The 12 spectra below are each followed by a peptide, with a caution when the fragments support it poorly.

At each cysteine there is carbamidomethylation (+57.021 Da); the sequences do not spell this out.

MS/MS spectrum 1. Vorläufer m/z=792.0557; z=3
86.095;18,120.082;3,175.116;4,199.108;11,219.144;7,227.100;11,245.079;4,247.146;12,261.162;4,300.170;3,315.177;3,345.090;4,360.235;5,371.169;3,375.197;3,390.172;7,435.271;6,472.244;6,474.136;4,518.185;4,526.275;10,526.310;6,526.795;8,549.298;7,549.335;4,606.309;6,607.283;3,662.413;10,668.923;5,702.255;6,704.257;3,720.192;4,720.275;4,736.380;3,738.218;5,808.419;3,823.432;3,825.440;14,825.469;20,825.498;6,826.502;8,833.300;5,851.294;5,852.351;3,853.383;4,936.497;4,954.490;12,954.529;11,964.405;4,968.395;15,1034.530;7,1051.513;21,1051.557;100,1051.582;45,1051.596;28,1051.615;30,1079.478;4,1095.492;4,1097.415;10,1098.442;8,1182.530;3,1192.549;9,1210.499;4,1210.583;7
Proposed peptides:
  VFIMDSCDELIPEYLNFIR (prob. 99%)
Measured neutral mass: 2373.145 Da
Peak identities:
86.095;18 = immonium L/I,120.082;3 = immonium F,175.116;4 = y1,199.108;11 = none,219.144;7 = none,227.100;11 = none,245.079;4 = none,247.146;12 = b2,261.162;4 = none,300.170;3 = none,315.177;3 = none,345.090;4 = none,360.235;5 = b3,371.169;3 = none,375.197;3 = none,390.172;7 = none,435.271;6 = y3,472.244;6 = none,474.136;4 = none,518.185;4 = none,526.275;10 = y8 2+,526.310;6 = none,526.795;8 = none,549.298;7 = none,549.335;4 = none,606.309;6 = none,607.283;3 = none,662.413;10 = none,668.923;5 = none,702.255;6 = none,704.257;3 = none,720.192;4 = none,720.275;4 = none,736.380;3 = none,738.218;5 = none,808.419;3 = y6-NH3,823.432;3 = none,825.440;14 = none,825.469;20 = y6,825.498;6 = none,826.502;8 = none,833.300;5 = none,851.294;5 = none,852.351;3 = none,853.383;4 = none,936.497;4 = y7-H2O,954.490;12 = y7,954.529;11 = none,964.405;4 = none,968.395;15 = b8,1034.530;7 = y8-NH3,1051.513;21 = none,1051.557;100 = y8,1051.582;45 = none,1051.596;28 = none,1051.615;30 = none,1079.478;4 = none,1095.492;4 = none,1097.415;10 = b9,1098.442;8 = none,1182.530;3 = none,1192.549;9 = none,1210.499;4 = b10,1210.583;7 = none

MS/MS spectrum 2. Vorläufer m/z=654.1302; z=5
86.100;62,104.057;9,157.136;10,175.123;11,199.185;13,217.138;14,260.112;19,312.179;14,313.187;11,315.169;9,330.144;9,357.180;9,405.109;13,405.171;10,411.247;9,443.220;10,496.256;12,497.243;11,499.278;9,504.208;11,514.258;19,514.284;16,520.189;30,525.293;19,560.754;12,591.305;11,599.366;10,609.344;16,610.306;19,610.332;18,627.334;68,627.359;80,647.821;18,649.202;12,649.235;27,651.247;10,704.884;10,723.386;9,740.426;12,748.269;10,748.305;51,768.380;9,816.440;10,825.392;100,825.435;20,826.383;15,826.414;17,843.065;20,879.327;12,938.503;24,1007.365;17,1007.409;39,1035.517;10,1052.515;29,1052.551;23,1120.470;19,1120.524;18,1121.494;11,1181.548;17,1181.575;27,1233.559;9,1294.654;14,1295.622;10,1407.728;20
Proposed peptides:
  ALQSNIIPFCDEVMQLLLENLGNENVHR (prob. 90%)
Measured neutral mass: 3265.615 Da
Peak identities:
86.100;62 = none,104.057;9 = none,157.136;10 = a2,175.123;11 = none,199.185;13 = none,217.138;14 = none,260.112;19 = none,312.179;14 = y2,313.187;11 = b3,315.169;9 = none,330.144;9 = none,357.180;9 = none,405.109;13 = internal CDE,405.171;10 = none,411.247;9 = y3,443.220;10 = internal LQSN,496.256;12 = b5-H2O,497.243;11 = b5-NH3,499.278;9 = none,504.208;11 = none,514.258;19 = b5,514.284;16 = none,520.189;30 = none,525.293;19 = y4,560.754;12 = none,591.305;11 = none,599.366;10 = none,609.344;16 = b6-H2O,610.306;19 = none,610.332;18 = none,627.334;68 = b6,627.359;80 = none,647.821;18 = y11 2+,649.202;12 = none,649.235;27 = none,651.247;10 = none,704.884;10 = none,723.386;9 = none,740.426;12 = b7,748.269;10 = none,748.305;51 = none,768.380;9 = y6,816.440;10 = y14-NH3 2+,825.392;100 = y7,825.435;20 = none,826.383;15 = none,826.414;17 = none,843.065;20 = y21 3+,879.327;12 = none,938.503;24 = none,1007.365;17 = none,1007.409;39 = none,1035.517;10 = y9-NH3,1052.515;29 = y9,1052.551;23 = none,1120.470;19 = none,1120.524;18 = none,1121.494;11 = none,1181.548;17 = none,1181.575;27 = y10,1233.559;9 = none,1294.654;14 = y11,1295.622;10 = none,1407.728;20 = y12

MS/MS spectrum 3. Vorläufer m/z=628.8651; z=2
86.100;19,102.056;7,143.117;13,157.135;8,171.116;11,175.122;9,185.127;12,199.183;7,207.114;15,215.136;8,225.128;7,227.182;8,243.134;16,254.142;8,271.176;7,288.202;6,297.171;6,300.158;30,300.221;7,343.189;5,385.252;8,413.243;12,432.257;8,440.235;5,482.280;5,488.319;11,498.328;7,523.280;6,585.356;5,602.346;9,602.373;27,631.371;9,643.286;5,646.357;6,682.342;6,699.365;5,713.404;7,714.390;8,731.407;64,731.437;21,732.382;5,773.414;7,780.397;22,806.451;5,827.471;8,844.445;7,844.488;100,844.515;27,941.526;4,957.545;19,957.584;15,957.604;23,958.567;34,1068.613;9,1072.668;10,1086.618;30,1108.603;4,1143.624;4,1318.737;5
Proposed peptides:
  GLELLENSLLR (prob. 99%)
Measured neutral mass: 1255.716 Da
Peak identities:
86.100;19 = none,102.056;7 = immonium E,143.117;13 = a2,157.135;8 = none,171.116;11 = b2,175.122;9 = y1,185.127;12 = none,199.183;7 = none,207.114;15 = none,215.136;8 = none,225.128;7 = none,227.182;8 = none,243.134;16 = internal LE,254.142;8 = none,271.176;7 = y2-NH3,288.202;6 = y2,297.171;6 = none,300.158;30 = b3,300.221;7 = none,343.189;5 = none,385.252;8 = none,413.243;12 = b4,432.257;8 = none,440.235;5 = none,482.280;5 = none,488.319;11 = y4,498.328;7 = none,523.280;6 = none,585.356;5 = none,602.346;9 = none,602.373;27 = y5,631.371;9 = none,643.286;5 = none,646.357;6 = none,682.342;6 = none,699.365;5 = none,713.404;7 = y6-H2O,714.390;8 = y6-NH3,731.407;64 = y6,731.437;21 = none,732.382;5 = none,773.414;7 = none,780.397;22 = none,806.451;5 = none,827.471;8 = y7-NH3,844.445;7 = none,844.488;100 = y7,844.515;27 = none,941.526;4 = none,957.545;19 = none,957.584;15 = y8,957.604;23 = none,958.567;34 = none,1068.613;9 = y9-H2O,1072.668;10 = none,1086.618;30 = y9,1108.603;4 = none,1143.624;4 = none,1318.737;5 = none

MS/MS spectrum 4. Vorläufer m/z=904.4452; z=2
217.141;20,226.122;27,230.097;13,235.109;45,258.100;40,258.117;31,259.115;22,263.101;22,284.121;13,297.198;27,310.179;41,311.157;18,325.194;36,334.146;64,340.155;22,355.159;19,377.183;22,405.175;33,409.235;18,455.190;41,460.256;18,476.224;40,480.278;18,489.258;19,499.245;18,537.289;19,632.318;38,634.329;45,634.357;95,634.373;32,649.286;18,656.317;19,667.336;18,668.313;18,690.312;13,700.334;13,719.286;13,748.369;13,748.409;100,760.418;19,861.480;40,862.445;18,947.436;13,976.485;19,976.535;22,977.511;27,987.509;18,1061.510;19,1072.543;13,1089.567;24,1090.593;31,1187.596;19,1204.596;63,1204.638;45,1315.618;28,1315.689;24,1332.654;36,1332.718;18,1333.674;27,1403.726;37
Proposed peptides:
  AADFAQDIDINPGAVYK (prob. 99%)
Measured neutral mass: 1806.876 Da
Peak identities:
217.141;20 = none,226.122;27 = none,230.097;13 = none,235.109;45 = none,258.100;40 = none,258.117;31 = none,259.115;22 = none,263.101;22 = none,284.121;13 = none,297.198;27 = none,310.179;41 = y2,311.157;18 = none,325.194;36 = none,334.146;64 = none,340.155;22 = none,355.159;19 = none,377.183;22 = a4,405.175;33 = b4,409.235;18 = none,455.190;41 = none,460.256;18 = none,476.224;40 = none,480.278;18 = y4,489.258;19 = none,499.245;18 = none,537.289;19 = none,632.318;38 = none,634.329;45 = none,634.357;95 = y6,634.373;32 = none,649.286;18 = none,656.317;19 = none,667.336;18 = none,668.313;18 = none,690.312;13 = none,700.334;13 = none,719.286;13 = b7,748.369;13 = none,748.409;100 = y7,760.418;19 = none,861.480;40 = y8,862.445;18 = none,947.436;13 = none,976.485;19 = none,976.535;22 = none,977.511;27 = none,987.509;18 = none,1061.510;19 = none,1072.543;13 = none,1089.567;24 = none,1090.593;31 = none,1187.596;19 = y11-NH3,1204.596;63 = none,1204.638;45 = y11,1315.618;28 = none,1315.689;24 = none,1332.654;36 = y12,1332.718;18 = none,1333.674;27 = none,1403.726;37 = y13

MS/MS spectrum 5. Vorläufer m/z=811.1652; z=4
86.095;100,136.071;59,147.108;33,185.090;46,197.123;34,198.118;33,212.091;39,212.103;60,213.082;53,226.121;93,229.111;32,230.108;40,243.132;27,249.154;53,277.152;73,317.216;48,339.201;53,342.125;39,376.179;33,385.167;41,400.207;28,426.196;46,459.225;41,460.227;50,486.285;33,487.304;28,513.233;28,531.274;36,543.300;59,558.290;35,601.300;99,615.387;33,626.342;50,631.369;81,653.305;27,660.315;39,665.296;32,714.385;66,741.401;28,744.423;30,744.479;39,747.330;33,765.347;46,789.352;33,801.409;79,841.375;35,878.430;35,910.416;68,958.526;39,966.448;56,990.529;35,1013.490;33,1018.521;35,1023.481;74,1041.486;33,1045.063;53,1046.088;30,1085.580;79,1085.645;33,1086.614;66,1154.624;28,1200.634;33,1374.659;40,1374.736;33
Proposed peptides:
  YIAYSDGASILPQLFDLSSDPDELTNVAVK (prob. 90%)
Measured neutral mass: 3240.632 Da
Peak identities:
86.095;100 = immonium L/I,136.071;59 = none,147.108;33 = none,185.090;46 = none,197.123;34 = none,198.118;33 = none,212.091;39 = none,212.103;60 = none,213.082;53 = none,226.121;93 = none,229.111;32 = none,230.108;40 = none,243.132;27 = none,249.154;53 = none,277.152;73 = b2,317.216;48 = y3,339.201;53 = internal LPQ,342.125;39 = none,376.179;33 = none,385.167;41 = none,400.207;28 = none,426.196;46 = none,459.225;41 = none,460.227;50 = none,486.285;33 = none,487.304;28 = none,513.233;28 = none,531.274;36 = none,543.300;59 = y10 2+,558.290;35 = none,601.300;99 = internal PQLFD,615.387;33 = none,626.342;50 = none,631.369;81 = y6,653.305;27 = none,660.315;39 = none,665.296;32 = none,714.385;66 = internal PQLFDL,741.401;28 = none,744.423;30 = none,744.479;39 = none,747.330;33 = none,765.347;46 = none,789.352;33 = none,801.409;79 = none,841.375;35 = b8,878.430;35 = none,910.416;68 = none,958.526;39 = none,966.448;56 = none,990.529;35 = none,1013.490;33 = a10,1018.521;35 = none,1023.481;74 = b10-H2O,1041.486;33 = b10,1045.063;53 = none,1046.088;30 = none,1085.580;79 = y10,1085.645;33 = none,1086.614;66 = none,1154.624;28 = none,1200.634;33 = y11,1374.659;40 = y13,1374.736;33 = none

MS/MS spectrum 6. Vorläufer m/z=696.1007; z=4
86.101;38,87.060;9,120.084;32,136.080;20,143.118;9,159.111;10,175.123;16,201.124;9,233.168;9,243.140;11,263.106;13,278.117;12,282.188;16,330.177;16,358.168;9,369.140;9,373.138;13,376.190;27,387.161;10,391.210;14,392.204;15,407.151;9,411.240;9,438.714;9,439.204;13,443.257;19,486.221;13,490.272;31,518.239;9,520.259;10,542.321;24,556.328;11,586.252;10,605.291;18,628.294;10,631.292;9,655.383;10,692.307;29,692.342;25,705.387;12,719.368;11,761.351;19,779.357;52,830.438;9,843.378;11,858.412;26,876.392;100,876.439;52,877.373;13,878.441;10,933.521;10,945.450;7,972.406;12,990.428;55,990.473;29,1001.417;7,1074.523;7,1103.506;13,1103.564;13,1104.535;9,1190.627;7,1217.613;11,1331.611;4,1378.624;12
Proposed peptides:
  VSLLEIYNEELFDLLNPSSDVSER (prob. 60%)
Measured neutral mass: 2780.374 Da
Peak identities:
86.101;38 = none,87.060;9 = none,120.084;32 = none,136.080;20 = none,143.118;9 = none,159.111;10 = a2,175.123;16 = none,201.124;9 = none,233.168;9 = none,243.140;11 = none,263.106;13 = none,278.117;12 = none,282.188;16 = none,330.177;16 = none,358.168;9 = none,369.140;9 = none,373.138;13 = internal NEE,376.190;27 = internal LFD,387.161;10 = none,391.210;14 = none,392.204;15 = none,407.151;9 = none,411.240;9 = none,438.714;9 = y8 2+,439.204;13 = none,443.257;19 = none,486.221;13 = internal NEEL,490.272;31 = none,518.239;9 = none,520.259;10 = none,542.321;24 = b5,556.328;11 = none,586.252;10 = none,605.291;18 = y5,628.294;10 = none,631.292;9 = none,655.383;10 = none,692.307;29 = y6,692.342;25 = none,705.387;12 = none,719.368;11 = none,761.351;19 = y7-H2O,779.357;52 = y7,830.438;9 = none,843.378;11 = none,858.412;26 = y8-H2O,876.392;100 = y8,876.439;52 = none,877.373;13 = none,878.441;10 = none,933.521;10 = none,945.450;7 = none,972.406;12 = none,990.428;55 = none,990.473;29 = none,1001.417;7 = none,1074.523;7 = none,1103.506;13 = none,1103.564;13 = none,1104.535;9 = none,1190.627;7 = none,1217.613;11 = none,1331.611;4 = none,1378.624;12 = none

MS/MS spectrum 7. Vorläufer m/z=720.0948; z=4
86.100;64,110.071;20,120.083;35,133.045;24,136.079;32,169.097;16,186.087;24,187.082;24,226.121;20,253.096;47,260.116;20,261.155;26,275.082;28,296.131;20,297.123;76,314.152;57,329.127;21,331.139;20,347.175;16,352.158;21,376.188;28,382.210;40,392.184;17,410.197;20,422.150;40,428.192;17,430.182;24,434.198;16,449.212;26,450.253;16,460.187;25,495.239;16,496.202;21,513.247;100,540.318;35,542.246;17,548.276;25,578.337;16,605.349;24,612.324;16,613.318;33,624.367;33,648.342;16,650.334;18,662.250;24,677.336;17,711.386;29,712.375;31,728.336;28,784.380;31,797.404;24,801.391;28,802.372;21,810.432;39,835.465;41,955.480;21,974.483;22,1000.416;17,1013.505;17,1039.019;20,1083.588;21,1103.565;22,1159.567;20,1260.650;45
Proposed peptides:
  QGQIITCPAVCNFQTGEYVVVHDNK (prob. 90%)
Measured neutral mass: 2876.350 Da
Peak identities:
86.100;64 = none,110.071;20 = immonium H,120.083;35 = immonium F,133.045;24 = immonium C(cam),136.079;32 = none,169.097;16 = none,186.087;24 = b2,187.082;24 = none,226.121;20 = none,253.096;47 = none,260.116;20 = none,261.155;26 = y2,275.082;28 = none,296.131;20 = b3-H2O,297.123;76 = b3-NH3,314.152;57 = b3,329.127;21 = internal CPA,331.139;20 = none,347.175;16 = none,352.158;21 = none,376.188;28 = y3,382.210;40 = none,392.184;17 = internal EYV,410.197;20 = b4-NH3,422.150;40 = internal CNF,428.192;17 = none,430.182;24 = none,434.198;16 = none,449.212;26 = none,450.253;16 = none,460.187;25 = none,495.239;16 = y4-H2O,496.202;21 = none,513.247;100 = y4,540.318;35 = b5,542.246;17 = none,548.276;25 = none,578.337;16 = none,605.349;24 = none,612.324;16 = none,613.318;33 = none,624.367;33 = none,648.342;16 = none,650.334;18 = none,662.250;24 = none,677.336;17 = none,711.386;29 = y6,712.375;31 = none,728.336;28 = none,784.380;31 = b7-NH3,797.404;24 = none,801.391;28 = b7,802.372;21 = none,810.432;39 = y7,835.465;41 = none,955.480;21 = none,974.483;22 = none,1000.416;17 = none,1013.505;17 = none,1039.019;20 = none,1083.588;21 = none,1103.565;22 = none,1159.567;20 = y10,1260.650;45 = none

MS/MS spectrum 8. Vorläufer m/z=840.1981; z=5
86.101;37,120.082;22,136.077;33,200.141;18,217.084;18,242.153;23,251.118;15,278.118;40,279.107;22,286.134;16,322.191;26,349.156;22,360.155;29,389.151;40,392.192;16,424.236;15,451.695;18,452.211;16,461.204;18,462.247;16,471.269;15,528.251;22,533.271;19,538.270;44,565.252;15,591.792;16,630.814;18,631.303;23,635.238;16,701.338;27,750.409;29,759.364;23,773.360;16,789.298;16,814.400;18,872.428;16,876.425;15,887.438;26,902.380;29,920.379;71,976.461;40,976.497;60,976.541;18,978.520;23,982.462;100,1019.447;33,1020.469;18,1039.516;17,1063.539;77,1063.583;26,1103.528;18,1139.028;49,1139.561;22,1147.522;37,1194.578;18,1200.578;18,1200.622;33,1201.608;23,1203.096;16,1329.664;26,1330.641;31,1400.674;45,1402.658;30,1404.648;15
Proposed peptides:
  LDCPFDTAVQLAAYNLQAELGDYDLAEHSPELVSEFR (prob. 90%)
Measured neutral mass: 4195.954 Da
Peak identities:
86.101;37 = none,120.082;22 = immonium F,136.077;33 = immonium Y,200.141;18 = none,217.084;18 = internal DT,242.153;23 = none,251.118;15 = none,278.118;40 = none,279.107;22 = none,286.134;16 = none,322.191;26 = y2,349.156;22 = none,360.155;29 = internal PFD,389.151;40 = b3,392.192;16 = none,424.236;15 = none,451.695;18 = none,452.211;16 = none,461.204;18 = internal PFDT,462.247;16 = none,471.269;15 = none,528.251;22 = none,533.271;19 = none,538.270;44 = y4,565.252;15 = none,591.792;16 = y10-H2O 2+,630.814;18 = none,631.303;23 = none,635.238;16 = none,701.338;27 = none,750.409;29 = y6,759.364;23 = none,773.360;16 = none,789.298;16 = none,814.400;18 = none,872.428;16 = none,876.425;15 = none,887.438;26 = y15-H2O 2+,902.380;29 = b8-H2O,920.379;71 = b8,976.461;40 = none,976.497;60 = y8,976.541;18 = none,978.520;23 = none,982.462;100 = y17 2+,1019.447;33 = b9,1020.469;18 = none,1039.516;17 = none,1063.539;77 = y9,1063.583;26 = none,1103.528;18 = y19 2+,1139.028;49 = y20 2+,1139.561;22 = none,1147.522;37 = b10,1194.578;18 = none,1200.578;18 = none,1200.622;33 = y10,1201.608;23 = none,1203.096;16 = none,1329.664;26 = y11,1330.641;31 = none,1400.674;45 = y12,1402.658;30 = b13,1404.648;15 = none

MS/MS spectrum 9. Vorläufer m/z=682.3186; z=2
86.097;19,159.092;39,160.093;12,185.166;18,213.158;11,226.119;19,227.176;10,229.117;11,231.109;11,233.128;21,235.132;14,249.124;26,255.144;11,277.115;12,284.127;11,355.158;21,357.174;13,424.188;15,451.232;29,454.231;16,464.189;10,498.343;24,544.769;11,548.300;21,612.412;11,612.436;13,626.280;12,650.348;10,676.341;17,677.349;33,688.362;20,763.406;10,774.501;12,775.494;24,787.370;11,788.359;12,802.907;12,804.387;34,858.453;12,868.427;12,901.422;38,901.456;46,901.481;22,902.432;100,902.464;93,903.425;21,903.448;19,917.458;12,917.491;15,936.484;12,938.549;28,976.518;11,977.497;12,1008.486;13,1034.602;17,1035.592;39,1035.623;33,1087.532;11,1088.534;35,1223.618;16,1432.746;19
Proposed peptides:
  EFWPQEVWSR (prob. 90%)
Measured neutral mass: 1362.623 Da
Peak identities:
86.097;19 = none,159.092;39 = immonium W,160.093;12 = immonium W isotope,185.166;18 = none,213.158;11 = none,226.119;19 = none,227.176;10 = none,229.117;11 = none,231.109;11 = none,233.128;21 = none,235.132;14 = none,249.124;26 = a2,255.144;11 = none,277.115;12 = b2,284.127;11 = none,355.158;21 = none,357.174;13 = none,424.188;15 = none,451.232;29 = y7 2+,454.231;16 = none,464.189;10 = none,498.343;24 = none,544.769;11 = none,548.300;21 = none,612.412;11 = none,612.436;13 = none,626.280;12 = none,650.348;10 = none,676.341;17 = y5,677.349;33 = none,688.362;20 = none,763.406;10 = none,774.501;12 = none,775.494;24 = none,787.370;11 = y6-NH3,788.359;12 = none,802.907;12 = none,804.387;34 = y6,858.453;12 = none,868.427;12 = none,901.422;38 = none,901.456;46 = y7,901.481;22 = none,902.432;100 = none,902.464;93 = none,903.425;21 = none,903.448;19 = none,917.458;12 = none,917.491;15 = none,936.484;12 = none,938.549;28 = none,976.518;11 = none,977.497;12 = none,1008.486;13 = none,1034.602;17 = none,1035.592;39 = none,1035.623;33 = none,1087.532;11 = y8,1088.534;35 = none,1223.618;16 = none,1432.746;19 = none

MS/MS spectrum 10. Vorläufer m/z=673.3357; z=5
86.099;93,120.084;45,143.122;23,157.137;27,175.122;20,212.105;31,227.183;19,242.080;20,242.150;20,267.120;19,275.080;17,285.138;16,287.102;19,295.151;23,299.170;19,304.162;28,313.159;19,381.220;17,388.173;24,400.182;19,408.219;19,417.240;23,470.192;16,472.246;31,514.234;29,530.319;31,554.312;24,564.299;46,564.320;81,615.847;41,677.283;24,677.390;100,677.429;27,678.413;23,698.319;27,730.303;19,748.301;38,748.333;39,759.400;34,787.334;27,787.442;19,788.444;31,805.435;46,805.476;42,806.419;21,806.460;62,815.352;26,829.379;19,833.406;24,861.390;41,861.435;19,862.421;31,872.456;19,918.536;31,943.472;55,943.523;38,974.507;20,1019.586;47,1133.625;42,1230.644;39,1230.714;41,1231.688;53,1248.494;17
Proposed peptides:
  AISCMGQIICNLGDNLGSDLPNTLQIFLER (prob. 90%)
Measured neutral mass: 3361.642 Da
Peak identities:
86.099;93 = none,120.084;45 = none,143.122;23 = none,157.137;27 = none,175.122;20 = y1,212.105;31 = none,227.183;19 = none,242.080;20 = none,242.150;20 = none,267.120;19 = none,275.080;17 = none,285.138;16 = none,287.102;19 = none,295.151;23 = none,299.170;19 = internal GQI,304.162;28 = y2,313.159;19 = none,381.220;17 = none,388.173;24 = none,400.182;19 = internal NLGD,408.219;19 = none,417.240;23 = y3,470.192;16 = none,472.246;31 = none,514.234;29 = none,530.319;31 = none,554.312;24 = none,564.299;46 = none,564.320;81 = y4,615.847;41 = y10 2+,677.283;24 = none,677.390;100 = y5,677.429;27 = none,678.413;23 = none,698.319;27 = none,730.303;19 = b7-H2O,748.301;38 = b7,748.333;39 = none,759.400;34 = none,787.334;27 = none,787.442;19 = y6-H2O,788.444;31 = y6-NH3,805.435;46 = none,805.476;42 = none,806.419;21 = none,806.460;62 = none,815.352;26 = none,829.379;19 = none,833.406;24 = none,861.390;41 = b8,861.435;19 = none,862.421;31 = none,872.456;19 = none,918.536;31 = y7,943.472;55 = none,943.523;38 = none,974.507;20 = none,1019.586;47 = y8,1133.625;42 = y9,1230.644;39 = none,1230.714;41 = none,1231.688;53 = none,1248.494;17 = none

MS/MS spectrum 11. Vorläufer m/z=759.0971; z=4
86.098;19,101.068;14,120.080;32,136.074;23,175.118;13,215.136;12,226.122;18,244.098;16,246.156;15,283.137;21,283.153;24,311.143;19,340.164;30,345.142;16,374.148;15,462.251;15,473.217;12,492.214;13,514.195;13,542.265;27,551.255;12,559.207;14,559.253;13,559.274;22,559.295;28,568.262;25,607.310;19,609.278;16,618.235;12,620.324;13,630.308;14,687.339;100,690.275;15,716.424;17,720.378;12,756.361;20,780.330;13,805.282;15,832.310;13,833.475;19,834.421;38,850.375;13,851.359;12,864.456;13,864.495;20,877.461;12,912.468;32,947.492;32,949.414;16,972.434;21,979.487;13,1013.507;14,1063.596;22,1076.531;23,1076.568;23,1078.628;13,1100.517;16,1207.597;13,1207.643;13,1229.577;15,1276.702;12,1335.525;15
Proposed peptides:
  GCGVGQMDWTQDLAPQNVELFGAPSEAR (prob. 90%)
Measured neutral mass: 3032.359 Da
Peak identities:
86.098;19 = immonium L/I,101.068;14 = none,120.080;32 = immonium F,136.074;23 = none,175.118;13 = y1,215.136;12 = none,226.122;18 = none,244.098;16 = none,246.156;15 = y2,283.137;21 = none,283.153;24 = none,311.143;19 = none,340.164;30 = none,345.142;16 = none,374.148;15 = b4,462.251;15 = none,473.217;12 = none,492.214;13 = none,514.195;13 = none,542.265;27 = y5-NH3,551.255;12 = none,559.207;14 = none,559.253;13 = none,559.274;22 = y5,559.295;28 = none,568.262;25 = none,607.310;19 = none,609.278;16 = none,618.235;12 = none,620.324;13 = none,630.308;14 = y6,687.339;100 = y7,690.275;15 = b7,716.424;17 = none,720.378;12 = none,756.361;20 = none,780.330;13 = none,805.282;15 = b8,832.310;13 = none,833.475;19 = none,834.421;38 = y8,850.375;13 = none,851.359;12 = none,864.456;13 = none,864.495;20 = none,877.461;12 = none,912.468;32 = none,947.492;32 = y9,949.414;16 = none,972.434;21 = none,979.487;13 = none,1013.507;14 = y19-NH3 2+,1063.596;22 = none,1076.531;23 = y10,1076.568;23 = none,1078.628;13 = none,1100.517;16 = none,1207.597;13 = none,1207.643;13 = none,1229.577;15 = y22-NH3 2+,1276.702;12 = none,1335.525;15 = b12

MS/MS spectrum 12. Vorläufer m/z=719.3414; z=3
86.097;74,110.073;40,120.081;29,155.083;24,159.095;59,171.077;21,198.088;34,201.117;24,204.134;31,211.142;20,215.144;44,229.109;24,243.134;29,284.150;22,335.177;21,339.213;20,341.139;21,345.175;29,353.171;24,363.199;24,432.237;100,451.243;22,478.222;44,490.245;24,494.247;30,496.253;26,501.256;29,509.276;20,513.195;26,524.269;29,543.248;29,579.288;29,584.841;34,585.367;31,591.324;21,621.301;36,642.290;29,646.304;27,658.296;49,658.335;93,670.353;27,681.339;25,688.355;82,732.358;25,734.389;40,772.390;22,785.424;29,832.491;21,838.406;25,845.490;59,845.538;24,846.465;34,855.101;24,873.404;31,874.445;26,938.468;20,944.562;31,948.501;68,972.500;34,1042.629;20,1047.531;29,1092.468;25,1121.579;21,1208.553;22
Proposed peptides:
  LEWDGFFSTTVTNPEPMGK (prob. 90%)
Measured neutral mass: 2155.002 Da
Peak identities:
86.097;74 = immonium L/I,110.073;40 = none,120.081;29 = immonium F,155.083;24 = none,159.095;59 = none,171.077;21 = none,198.088;34 = none,201.117;24 = none,204.134;31 = y2,211.142;20 = none,215.144;44 = none,229.109;24 = none,243.134;29 = b2,284.150;22 = none,335.177;21 = y3,339.213;20 = none,341.139;21 = none,345.175;29 = none,353.171;24 = none,363.199;24 = none,432.237;100 = none,451.243;22 = none,478.222;44 = y9-NH3 2+,490.245;24 = none,494.247;30 = none,496.253;26 = none,501.256;29 = none,509.276;20 = none,513.195;26 = none,524.269;29 = none,543.248;29 = none,579.288;29 = y11-NH3 2+,584.841;34 = none,585.367;31 = none,591.324;21 = none,621.301;36 = none,642.290;29 = none,646.304;27 = none,658.296;49 = none,658.335;93 = y6,670.353;27 = none,681.339;25 = none,688.355;82 = none,732.358;25 = none,734.389;40 = none,772.390;22 = none,785.424;29 = none,832.491;21 = none,838.406;25 = none,845.490;59 = none,845.538;24 = none,846.465;34 = none,855.101;24 = none,873.404;31 = y8,874.445;26 = none,938.468;20 = none,944.562;31 = none,948.501;68 = none,972.500;34 = y9,1042.629;20 = none,1047.531;29 = none,1092.468;25 = none,1121.579;21 = none,1208.553;22 = none

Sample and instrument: Sample from Homo sapiens. Proteolysis: trypsin. Run on TripleTOF 5600.